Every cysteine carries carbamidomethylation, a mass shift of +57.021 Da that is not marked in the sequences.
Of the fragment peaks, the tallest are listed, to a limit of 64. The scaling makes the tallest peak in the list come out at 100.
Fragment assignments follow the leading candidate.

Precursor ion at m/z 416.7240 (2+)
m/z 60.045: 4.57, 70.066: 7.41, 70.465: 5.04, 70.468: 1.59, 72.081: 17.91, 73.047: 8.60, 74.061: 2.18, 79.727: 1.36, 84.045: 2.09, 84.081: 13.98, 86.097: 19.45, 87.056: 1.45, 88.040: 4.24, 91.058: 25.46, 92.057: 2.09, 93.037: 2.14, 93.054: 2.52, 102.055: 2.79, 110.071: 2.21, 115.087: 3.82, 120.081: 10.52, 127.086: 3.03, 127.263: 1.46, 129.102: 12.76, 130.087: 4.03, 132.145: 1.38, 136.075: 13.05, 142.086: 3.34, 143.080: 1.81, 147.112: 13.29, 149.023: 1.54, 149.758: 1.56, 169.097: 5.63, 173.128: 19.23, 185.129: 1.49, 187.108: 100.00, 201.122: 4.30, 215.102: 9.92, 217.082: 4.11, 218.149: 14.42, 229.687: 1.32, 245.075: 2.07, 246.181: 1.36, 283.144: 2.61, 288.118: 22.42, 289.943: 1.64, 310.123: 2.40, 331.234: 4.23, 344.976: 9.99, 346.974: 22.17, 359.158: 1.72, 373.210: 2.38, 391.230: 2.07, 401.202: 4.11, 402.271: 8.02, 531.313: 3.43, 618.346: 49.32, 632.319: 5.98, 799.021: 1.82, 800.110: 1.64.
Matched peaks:
60.05 imm S
72.08 imm V
84.05 imm E-H2O
84.08 imm K-NH3
86.10 imm L/I
88.04 a1
102.06 imm E
129.10 y1-H2O
130.09 y1-NH3
147.11 y1
185.13 int AI
187.11 a2
201.12 y2-NH3
215.10 b2
217.08 int SE
218.15 y2
288.12 int SEA
331.23 y3
401.20 int SEAI
402.27 y4
531.31 y5
618.35 y6
Proposed sequence: DVSEAIAK
Estimated probability: 99%
Lower-ranked matches: none
Modified residues: none
Protein's organism: Flavobacterium johnsoniae
Precursor neutral mass: 831.433 Da

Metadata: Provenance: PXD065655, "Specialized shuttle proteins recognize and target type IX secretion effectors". organism=Flavobacterium johnsoniae. For digestion, trypsin was used. These spectra were measured on Q Exactive Plus. Fragment m/z values are singly charged equivalents where a charge could be assigned, and as recorded otherwise.